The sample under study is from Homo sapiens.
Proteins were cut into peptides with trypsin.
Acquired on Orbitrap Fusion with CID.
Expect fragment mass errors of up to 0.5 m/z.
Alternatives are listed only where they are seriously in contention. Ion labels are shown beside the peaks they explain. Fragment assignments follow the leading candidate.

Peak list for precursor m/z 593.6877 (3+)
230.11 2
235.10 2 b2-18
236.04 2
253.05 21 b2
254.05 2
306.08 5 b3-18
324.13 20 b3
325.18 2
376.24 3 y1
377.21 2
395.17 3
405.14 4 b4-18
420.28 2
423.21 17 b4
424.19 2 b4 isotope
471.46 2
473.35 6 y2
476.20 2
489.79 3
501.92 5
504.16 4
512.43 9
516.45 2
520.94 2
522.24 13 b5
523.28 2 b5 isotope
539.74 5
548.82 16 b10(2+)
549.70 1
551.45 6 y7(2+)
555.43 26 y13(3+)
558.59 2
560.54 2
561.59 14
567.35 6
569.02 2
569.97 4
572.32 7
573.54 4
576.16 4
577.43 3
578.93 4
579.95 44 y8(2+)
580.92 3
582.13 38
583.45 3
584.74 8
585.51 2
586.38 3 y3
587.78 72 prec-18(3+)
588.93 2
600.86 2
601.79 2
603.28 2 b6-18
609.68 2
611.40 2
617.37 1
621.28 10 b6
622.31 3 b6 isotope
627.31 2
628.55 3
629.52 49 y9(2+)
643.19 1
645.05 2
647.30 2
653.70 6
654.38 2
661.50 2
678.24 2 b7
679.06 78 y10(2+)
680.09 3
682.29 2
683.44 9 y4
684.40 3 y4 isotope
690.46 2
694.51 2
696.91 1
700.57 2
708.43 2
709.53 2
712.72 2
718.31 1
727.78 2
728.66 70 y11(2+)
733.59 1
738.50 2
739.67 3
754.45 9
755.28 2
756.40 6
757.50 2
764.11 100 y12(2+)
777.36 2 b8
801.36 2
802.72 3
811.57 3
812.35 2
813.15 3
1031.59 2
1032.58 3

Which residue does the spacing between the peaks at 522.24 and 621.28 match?
A residue mass of 99.07, that of valine (V), matches the observed gap of 99.04.

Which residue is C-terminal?
Lysine, i.e. K.

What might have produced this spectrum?
DHAVVVGVYRPLPK[+229.1629] - high

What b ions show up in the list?
b2, b3, b4, b5, b6, b7, b8 and b10.

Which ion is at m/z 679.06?
At m/z 679.06: y10(2+), corresponding to the last 10 residues (VVGVYRPLPK), charge 2+.

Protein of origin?
RNA 2'-O-methyltransferase FBLL1 (FBLL1, A6NHQ2), residues 317 to 330.